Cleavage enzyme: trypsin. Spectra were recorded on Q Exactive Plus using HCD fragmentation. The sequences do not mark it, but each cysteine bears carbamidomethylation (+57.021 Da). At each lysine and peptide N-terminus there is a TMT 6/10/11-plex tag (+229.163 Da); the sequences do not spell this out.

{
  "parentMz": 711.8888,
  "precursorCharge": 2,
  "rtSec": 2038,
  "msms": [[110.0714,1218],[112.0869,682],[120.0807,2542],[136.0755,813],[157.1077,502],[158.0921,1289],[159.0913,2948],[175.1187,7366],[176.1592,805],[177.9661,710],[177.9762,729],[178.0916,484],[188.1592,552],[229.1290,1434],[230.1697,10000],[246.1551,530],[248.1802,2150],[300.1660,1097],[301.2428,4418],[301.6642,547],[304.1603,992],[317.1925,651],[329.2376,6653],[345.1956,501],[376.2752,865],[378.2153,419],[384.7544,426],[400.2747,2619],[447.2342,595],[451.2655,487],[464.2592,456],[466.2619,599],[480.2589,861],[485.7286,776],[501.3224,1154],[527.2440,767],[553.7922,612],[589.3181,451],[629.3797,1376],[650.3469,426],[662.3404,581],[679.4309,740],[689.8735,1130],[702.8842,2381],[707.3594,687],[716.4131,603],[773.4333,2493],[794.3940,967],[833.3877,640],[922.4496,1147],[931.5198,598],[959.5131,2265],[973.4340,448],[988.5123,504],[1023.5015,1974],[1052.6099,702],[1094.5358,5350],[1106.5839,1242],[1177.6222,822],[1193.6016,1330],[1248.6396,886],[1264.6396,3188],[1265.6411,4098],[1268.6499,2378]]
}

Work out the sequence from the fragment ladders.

The neutral mass of the precursor (m/z 711.8888, 2+) is 1421.763 Da.

Reading the y ions from the C-terminus, with water plus a proton (19.018) as the start:
y1 175.1187: +156.1009 = R
y2 246.1551: +71.0364 = A
y3 317.1925: +71.0374 = A
y4 464.2592: +147.0667 = F
y5 650.3469: +186.0877 = W
y6 707.3594: +57.0125 = G
y7 794.3940: +87.0346 = S
y8 922.4496: +128.0556 = Q
y9 1023.5015: +101.0519 = T
y10 1094.5358: +71.0343 = A
From the final y ion to the whole peptide (MH+): 328.23 = V with the terminal +229.16

In the b series, reading runs from the N-terminus and begins at a proton (1.007):
b1 329.2376: +328.2303 = V with the terminal +229.16
b2 400.2747: +71.0371 = A
b3 501.3224: +101.0477 = T
b4 629.3797: +128.0573 = Q
b5 716.4131: +87.0334 = S
b6 773.4333: +57.0202 = G
b7 959.5131: +186.0798 = W
b8 1106.5839: +147.0708 = F
b9 1177.6222: +71.0383 = A
Interval from the last b ion to the full peptide (MH+ less H2O): 227.14 = a gap, perhaps A + R, or L/I + N, or Q + V

Calculated mass 1421.762 Da; matched peptide VATQSGWFAAR.

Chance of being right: 99%
Annotation: 112.09 -> imm(R-NH3), 120.08 -> imm(F), 157.11 -> y1-H2O, 158.09 -> y1-NH3, 159.09 -> imm(W), 175.12 -> y1, 229.13 -> y2-NH3, 230.17 -> intact tag, 246.16 -> y2, 300.17 -> y3-NH3, 301.24 -> a1, 317.19 -> y3, 329.24 -> b1, 400.27 -> b2, 447.23 -> y4-NH3, 464.26 -> y4, 501.32 -> b3, 629.38 -> b4, 650.35 -> y5, 702.88 -> precursor-H2O++, 707.36 -> y6, 716.41 -> b5, 773.43 -> b6, 794.39 -> y7, 922.45 -> y8, 931.52 -> a7, 959.51 -> b7, 1023.50 -> y9, 1094.54 -> y10, 1106.58 -> b8, 1177.62 -> b9